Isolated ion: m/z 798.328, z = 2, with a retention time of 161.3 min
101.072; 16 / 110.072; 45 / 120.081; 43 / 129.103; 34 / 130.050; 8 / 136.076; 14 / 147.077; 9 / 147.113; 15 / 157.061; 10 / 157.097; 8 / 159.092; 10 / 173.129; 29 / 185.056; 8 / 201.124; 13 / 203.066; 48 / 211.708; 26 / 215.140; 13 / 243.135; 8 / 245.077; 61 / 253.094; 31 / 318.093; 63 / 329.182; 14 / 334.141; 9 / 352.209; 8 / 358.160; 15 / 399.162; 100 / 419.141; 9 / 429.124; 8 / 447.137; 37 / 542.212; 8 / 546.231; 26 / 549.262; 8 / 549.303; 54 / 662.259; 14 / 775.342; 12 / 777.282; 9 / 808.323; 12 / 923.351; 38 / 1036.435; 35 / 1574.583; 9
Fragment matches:
101.07 Q immonium
110.07 H immonium
120.08 F immonium
130.05 y1-17
147.08 y1
185.06 b2-18
203.07 b2
215.14 internal EL-28
243.14 internal EL
245.08 y2-17
253.09 internal HD
318.09 b3
358.16 internal DEL
399.16 y3
419.14 a4
429.12 b4-18
447.14 b4
542.21 b5-18
546.23 y4
808.32 y6
923.35 y7
1036.44 y8
Peptide: SDDELLDDFFHDQ
Est. probability: 99%
Close rivals: nothing close
Elemental formula: C69H94N16O28
Calculated mass: 1594.6423 Da
Bond coverage: 9 of 12
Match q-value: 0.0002
Protein: E3 ubiquitin-protein ligase HUWE1 (HUWE1, Q7Z6Z7)
Protein positions: 2619-2631
Specificity: one end was not made by the enzyme
Order taken from the database: S1-D2, D8-F9, H11-D12

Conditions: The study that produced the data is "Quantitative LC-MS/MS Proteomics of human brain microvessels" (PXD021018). Sample species: Homo sapiens. Sample details: material: brain microvessels; extract: tryptic peptides (FASP). The digest was prepared with trypsin. How were the spectra acquired? On Q Exactive HF, using HCD.